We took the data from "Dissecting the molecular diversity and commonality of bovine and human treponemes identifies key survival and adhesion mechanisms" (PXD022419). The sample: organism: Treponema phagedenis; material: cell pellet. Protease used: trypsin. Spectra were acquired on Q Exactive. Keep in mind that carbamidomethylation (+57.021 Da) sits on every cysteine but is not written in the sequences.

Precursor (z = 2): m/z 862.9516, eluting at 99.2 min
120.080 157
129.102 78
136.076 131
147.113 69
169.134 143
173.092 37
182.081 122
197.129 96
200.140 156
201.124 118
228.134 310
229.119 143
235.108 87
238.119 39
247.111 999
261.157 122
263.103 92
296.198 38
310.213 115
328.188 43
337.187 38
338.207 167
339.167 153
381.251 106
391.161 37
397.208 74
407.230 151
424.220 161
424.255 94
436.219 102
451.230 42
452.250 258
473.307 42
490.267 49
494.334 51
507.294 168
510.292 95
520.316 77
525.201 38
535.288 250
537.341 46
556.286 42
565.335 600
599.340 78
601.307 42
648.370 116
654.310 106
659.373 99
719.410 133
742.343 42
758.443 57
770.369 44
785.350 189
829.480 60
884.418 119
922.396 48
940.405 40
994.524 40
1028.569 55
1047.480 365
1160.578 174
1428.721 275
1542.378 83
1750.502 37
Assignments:
| m/z | ion |
|---|---|
| 147.11 | y1 +K |
| 261.16 | y2 +N |
| 424.22 | y3 +Y |
| 654.31 | y5 +TE |
| 785.35 | y6 +M |
| 884.42 | y7 +V |
| 1047.48 | y8 +Y |
| 338.21 | b3 +(pyro)-QLL |
| 452.25 | b4 +N |
| 565.34 | b5 +I |
| 129.10 | y1-H2O |
| 197.13 | a2 |
| 310.21 | a3 |
| 424.26 | a4 |
| 537.34 | a5 |
| 525.20 | int. MTEY |
| 136.08 | Y immonium |
Candidates: {"(pyro)-QLLNILYVMTEYNK": 0.99}
Mods: cyclisation to pyroglutamate on the N-terminus; Theoretical neutral mass: 1723.8855 Da; Backbone bonds with an ion: 10 of 13; Neutral mass: 1723.889 Da; Order taken from the database: Q1-L3, T10-E11